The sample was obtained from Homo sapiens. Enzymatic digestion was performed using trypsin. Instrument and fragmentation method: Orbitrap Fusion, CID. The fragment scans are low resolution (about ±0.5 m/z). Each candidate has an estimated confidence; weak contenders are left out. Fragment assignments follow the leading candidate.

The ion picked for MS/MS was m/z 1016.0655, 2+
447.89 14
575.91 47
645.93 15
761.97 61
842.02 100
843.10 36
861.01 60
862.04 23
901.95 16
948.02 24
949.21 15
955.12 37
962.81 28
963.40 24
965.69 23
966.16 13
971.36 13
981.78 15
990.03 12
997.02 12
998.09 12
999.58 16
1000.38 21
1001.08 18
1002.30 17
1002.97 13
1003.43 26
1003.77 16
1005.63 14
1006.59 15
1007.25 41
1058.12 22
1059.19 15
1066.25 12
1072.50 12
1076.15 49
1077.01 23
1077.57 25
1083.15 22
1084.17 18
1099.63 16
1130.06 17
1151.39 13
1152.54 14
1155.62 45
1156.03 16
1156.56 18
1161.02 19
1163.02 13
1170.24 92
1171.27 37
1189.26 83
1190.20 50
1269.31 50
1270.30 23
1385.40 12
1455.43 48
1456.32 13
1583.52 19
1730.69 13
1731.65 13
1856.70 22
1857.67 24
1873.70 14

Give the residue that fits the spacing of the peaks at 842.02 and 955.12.
The residue mass of leucine or isoleucine (L/I) is 113.08, which matches the gap of 113.10.

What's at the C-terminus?
Residue: arginine (R).

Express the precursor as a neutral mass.
That works out to 2030.116 Da: (m/z − 1.00728) × 2.

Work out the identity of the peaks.
842.02 (y8) | 1170.24 (y11) | 1189.26 (b8) | 761.97 (b4) | 861.01 (b5) | 1269.31 (y12) | 1190.20 (b8 iso1) | 1076.15 (b7) | 1455.43 (y13) | 575.91 (b3) | 955.12 (y9) | 1171.27 (y11 iso1) | 843.10 (y8 iso1) | 948.02 (b6) | 1857.67 (b15 iso1) | 862.04 (b5 iso1) | 1270.30 (y12 iso1) | 1077.01 (b7 iso1) | 1856.70 (b15) | 1083.15 (y10) | 1058.12 (b7-H2O) | 1583.52 (y14) | 1084.17 (y10 iso1) | 645.93 (y6) | 949.21 (b6 iso1) | 1006.59 (parent-H2O(2+)) | 447.89 (b2) | 1456.32 (y13 iso1) | 1385.40 (b10) | 1066.25 (y10-NH3)

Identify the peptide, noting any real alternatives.
(+229.16)-AFQWVSQLPVSGVLDR (confidence 0.99)